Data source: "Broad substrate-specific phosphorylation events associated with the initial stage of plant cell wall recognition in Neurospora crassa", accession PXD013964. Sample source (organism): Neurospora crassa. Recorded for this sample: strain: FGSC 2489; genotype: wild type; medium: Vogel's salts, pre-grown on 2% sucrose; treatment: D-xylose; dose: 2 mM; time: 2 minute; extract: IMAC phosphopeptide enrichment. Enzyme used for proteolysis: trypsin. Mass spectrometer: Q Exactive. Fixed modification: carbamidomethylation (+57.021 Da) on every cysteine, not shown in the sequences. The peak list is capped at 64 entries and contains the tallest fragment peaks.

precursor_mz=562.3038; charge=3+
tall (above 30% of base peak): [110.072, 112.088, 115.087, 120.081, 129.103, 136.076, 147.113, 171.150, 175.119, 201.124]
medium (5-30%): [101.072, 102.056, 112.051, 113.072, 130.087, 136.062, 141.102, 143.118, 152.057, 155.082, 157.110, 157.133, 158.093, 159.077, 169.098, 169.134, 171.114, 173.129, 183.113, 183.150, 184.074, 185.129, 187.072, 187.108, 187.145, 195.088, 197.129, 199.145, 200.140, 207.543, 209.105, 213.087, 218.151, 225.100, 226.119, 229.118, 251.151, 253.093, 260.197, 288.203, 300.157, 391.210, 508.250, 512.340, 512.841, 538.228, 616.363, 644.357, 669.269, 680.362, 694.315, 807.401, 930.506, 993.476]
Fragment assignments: 147.113 y1 +K, 218.151 y2 +A, 680.362 y6, 930.506 y8 +HI, 199.145 b2 +VV, 129.103 y1-H2O, 130.087 y1-NH3, 200.140 y2-H2O, 201.124 y2-NH3, 171.150 a2, 300.157 int DAL, 102.056 imm. E, 110.072 imm. H, 136.076 imm. Y
Call: VVDALGEAHIADIYAK
Conf.: probable, 90%
Close rivals: none close
Precursor mass error: +3.8 ppm | Matched intensity: 46% | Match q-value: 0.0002 | Species: Neurospora crassa | Observed mass: 1683.890 Da